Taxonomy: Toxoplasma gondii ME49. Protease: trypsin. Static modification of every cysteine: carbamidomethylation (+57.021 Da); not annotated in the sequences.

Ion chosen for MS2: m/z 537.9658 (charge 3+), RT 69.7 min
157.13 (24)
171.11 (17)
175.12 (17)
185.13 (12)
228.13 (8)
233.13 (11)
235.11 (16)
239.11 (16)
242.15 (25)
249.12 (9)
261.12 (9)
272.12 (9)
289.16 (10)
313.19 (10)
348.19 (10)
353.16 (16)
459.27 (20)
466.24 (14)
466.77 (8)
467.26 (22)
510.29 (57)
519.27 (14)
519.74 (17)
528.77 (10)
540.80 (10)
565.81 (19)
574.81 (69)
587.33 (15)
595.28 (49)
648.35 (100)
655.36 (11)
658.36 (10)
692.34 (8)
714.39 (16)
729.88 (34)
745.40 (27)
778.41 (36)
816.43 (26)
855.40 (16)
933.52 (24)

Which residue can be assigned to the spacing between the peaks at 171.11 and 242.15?
Observed difference: 71.04. Matching residue: alanine (A). Residue mass: 71.04.

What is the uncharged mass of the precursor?
1610.876 Da [(m/z − 1.00728) × 3].

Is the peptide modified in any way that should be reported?
Modifications to report: none.

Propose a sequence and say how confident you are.
GLAAVAAEIASAQGLGGR [99%]

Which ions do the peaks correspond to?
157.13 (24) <unknown>
171.11 (17) <b2>
175.12 (17) <y1>
185.13 (12) <unknown>
228.13 (8) <int. GLG>
233.13 (11) <unknown>
235.11 (16) <unknown>
239.11 (16) <unknown>
242.15 (25) <b3>
249.12 (9) <unknown>
261.12 (9) <unknown>
272.12 (9) <int. AAE>
289.16 (10) <y3>
313.19 (10) <b4>
348.19 (10) <unknown>
353.16 (16) <unknown>
459.27 (20) <y5>
466.24 (14) <unknown>
466.77 (8) <unknown>
467.26 (22) <unknown>
510.29 (57) <unknown>
519.27 (14) <unknown>
519.74 (17) <unknown>
528.77 (10) <unknown>
540.80 (10) <unknown>
565.81 (19) <unknown>
574.81 (69) <unknown>
587.33 (15) <y6>
595.28 (49) <unknown>
648.35 (100) <unknown>
655.36 (11) <unknown>
658.36 (10) <y7>
692.34 (8) <unknown>
714.39 (16) <unknown>
729.88 (34) <unknown>
745.40 (27) <y8>
778.41 (36) <unknown>
816.43 (26) <y9>
855.40 (16) <unknown>
933.52 (24) <unknown>
Likely co-fragmented peptide: THNLEPYFESFINNLRR (4+, m/z 538.28): b2 239.11, b3 353.16, b4 466.24, b5 595.28, b6 692.34, b7 855.40